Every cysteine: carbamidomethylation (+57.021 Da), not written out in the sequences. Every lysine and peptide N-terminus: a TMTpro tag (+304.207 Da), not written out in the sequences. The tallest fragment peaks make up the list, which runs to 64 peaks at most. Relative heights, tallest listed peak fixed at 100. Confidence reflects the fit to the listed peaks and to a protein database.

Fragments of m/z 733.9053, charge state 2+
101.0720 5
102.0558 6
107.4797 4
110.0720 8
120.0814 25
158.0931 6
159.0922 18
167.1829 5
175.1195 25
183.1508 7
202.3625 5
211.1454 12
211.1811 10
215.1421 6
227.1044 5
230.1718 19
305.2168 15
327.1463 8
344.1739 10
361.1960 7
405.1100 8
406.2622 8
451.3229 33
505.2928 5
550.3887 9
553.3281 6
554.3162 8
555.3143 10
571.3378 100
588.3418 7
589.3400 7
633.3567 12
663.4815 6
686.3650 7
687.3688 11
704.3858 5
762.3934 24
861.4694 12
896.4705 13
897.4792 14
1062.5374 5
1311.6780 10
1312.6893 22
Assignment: TFLDDPIWR
P(correct): 0.99
Also possible: none close
Modifications: only the fixed ones | Error: +4.8 ppm | Backbone bonds with an ion: 6 of 8 | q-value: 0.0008 | Source protein: Cytoplasmic FMR1-interacting protein 1 (Cyfip1, Q7TMB8) | Protein's organism: Mus musculus | Measured neutral mass: 1465.796 Da | Residues whose order the peaks leave open: L3-D4, P6-I7
Ion assignments: 175.12 -> y(1) | 361.20 -> y(2) | 571.34 -> y(4) | 686.37 -> y(5) | 406.26 -> b(1) | 553.33 -> b(2) | 896.47 -> b(5) | 158.09 -> y(1)-NH3 | 344.17 -> y(2)-NH3 | 554.32 -> y(4)-NH3 | 183.15 -> internal PI-CO | 211.15 -> internal PI | 120.08 -> imm F | 159.09 -> imm W | 305.22 -> intact tag | 897.48 -> b(5) iso1

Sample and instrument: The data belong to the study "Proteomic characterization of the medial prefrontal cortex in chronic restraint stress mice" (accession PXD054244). The sample was prepared from Mus musculus. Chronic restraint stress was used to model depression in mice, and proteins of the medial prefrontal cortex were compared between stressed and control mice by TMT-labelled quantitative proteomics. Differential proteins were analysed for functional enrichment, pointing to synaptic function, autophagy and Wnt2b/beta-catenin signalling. The sample: material: medial prefrontal cortex. enzyme=trypsin. The spectra were recorded on Orbitrap Fusion Lumos.